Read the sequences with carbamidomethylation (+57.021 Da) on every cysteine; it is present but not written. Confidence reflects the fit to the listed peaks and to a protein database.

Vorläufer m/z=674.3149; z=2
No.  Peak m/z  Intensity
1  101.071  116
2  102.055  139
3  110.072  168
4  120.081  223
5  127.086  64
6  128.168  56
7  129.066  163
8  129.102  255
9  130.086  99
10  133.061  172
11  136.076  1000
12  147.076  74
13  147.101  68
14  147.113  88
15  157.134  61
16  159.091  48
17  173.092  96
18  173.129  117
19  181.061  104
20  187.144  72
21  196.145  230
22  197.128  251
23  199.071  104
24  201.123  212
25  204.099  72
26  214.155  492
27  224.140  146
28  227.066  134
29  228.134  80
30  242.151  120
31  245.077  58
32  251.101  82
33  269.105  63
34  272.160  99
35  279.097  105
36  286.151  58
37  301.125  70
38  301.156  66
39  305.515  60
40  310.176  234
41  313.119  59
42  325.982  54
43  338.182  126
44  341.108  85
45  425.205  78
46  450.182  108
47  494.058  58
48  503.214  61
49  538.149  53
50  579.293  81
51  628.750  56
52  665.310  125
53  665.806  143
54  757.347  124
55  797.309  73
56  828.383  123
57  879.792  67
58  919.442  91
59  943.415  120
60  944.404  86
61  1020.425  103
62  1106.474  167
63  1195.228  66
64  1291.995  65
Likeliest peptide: QIYDANFADYK - 99%
Monoisotopic mass: 1346.6143 Da | Error: +0.7 ppm | Explained intensity: 49% | Cleavages seen: 7 of 10 | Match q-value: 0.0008 | Neutral mass: 1346.615 Da
Annotation:
y1: 147.113
y2: 310.176
y3: 425.205
y6: 757.347
y7: 828.383
y8: 943.415
y9: 1106.474
b2: 242.151
y1-H2O: 129.102
y1-NH3: 130.086
b2-H2O: 224.140
b4-NH3: 503.214
b9-H2O: 1020.425
a1: 101.071
a2: 214.155
p-H2O^2: 665.310
p-NH3^2: 665.806
int(YD-CO): 251.101
int(YD): 279.097
imm(F): 120.081
imm(Y): 136.076

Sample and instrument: Digestion protease: trypsin. How were the spectra acquired? On Q Exactive HF, using HCD.